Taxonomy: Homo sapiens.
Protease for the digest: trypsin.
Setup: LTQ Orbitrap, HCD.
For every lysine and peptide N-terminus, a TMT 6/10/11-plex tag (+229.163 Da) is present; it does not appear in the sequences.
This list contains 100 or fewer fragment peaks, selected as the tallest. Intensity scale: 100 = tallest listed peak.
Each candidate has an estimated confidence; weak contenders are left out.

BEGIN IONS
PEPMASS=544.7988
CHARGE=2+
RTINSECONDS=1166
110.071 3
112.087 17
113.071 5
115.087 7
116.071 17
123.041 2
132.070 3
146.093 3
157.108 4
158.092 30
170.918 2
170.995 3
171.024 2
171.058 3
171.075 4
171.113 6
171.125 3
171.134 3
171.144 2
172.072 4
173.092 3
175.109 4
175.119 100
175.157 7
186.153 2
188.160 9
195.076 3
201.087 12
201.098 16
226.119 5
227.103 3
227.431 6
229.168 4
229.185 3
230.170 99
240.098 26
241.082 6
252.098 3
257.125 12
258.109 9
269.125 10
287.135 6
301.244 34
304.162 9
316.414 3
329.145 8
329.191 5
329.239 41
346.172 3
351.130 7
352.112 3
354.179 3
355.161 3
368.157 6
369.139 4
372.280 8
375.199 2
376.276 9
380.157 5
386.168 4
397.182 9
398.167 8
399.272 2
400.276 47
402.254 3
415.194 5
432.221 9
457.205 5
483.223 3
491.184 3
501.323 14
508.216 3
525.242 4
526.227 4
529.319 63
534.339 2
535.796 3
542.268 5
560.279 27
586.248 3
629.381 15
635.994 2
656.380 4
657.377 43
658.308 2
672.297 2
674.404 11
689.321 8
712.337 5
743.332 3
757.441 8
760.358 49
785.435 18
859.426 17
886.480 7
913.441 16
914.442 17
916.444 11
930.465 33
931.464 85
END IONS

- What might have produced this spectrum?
  VAEQQER, probability 99%

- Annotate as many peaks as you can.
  {"R-NH3 immonium": 112.087, "y1-H2O": 157.108, "y1-NH3": 158.092, "internal AE-CO": 173.092, "y1": 175.119, "internal AE": 201.087, "cleaved tag": 230.170, "internal EQ-H2O": 240.098, "internal QQ": 257.125, "internal EQ": 258.109, "y2-NH3": 287.135, "a1": 301.244, "y2": 304.162, "internal AEQ": 329.145, "b1": 329.239, "internal EQQ-H2O": 368.157, "a2": 372.280, "internal EQQ": 386.168, "b2": 400.276, "y3-NH3": 415.194, "y3": 432.221, "internal AEQQ": 457.205, "a3": 501.323, "b3": 529.319, "parent-H2O++": 535.796, "y4-H2O": 542.268, "y4": 560.279, "a4": 629.381, "b4": 657.377, "y5-NH3": 672.297, "y5": 689.321, "y6-NH3": 743.332, "a5": 757.441, "y6": 760.358, "b5": 785.435}

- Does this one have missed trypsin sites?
  None.

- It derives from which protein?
  Protein polybromo-1 (PBRM1, Q86U86), residues 1435 to 1441.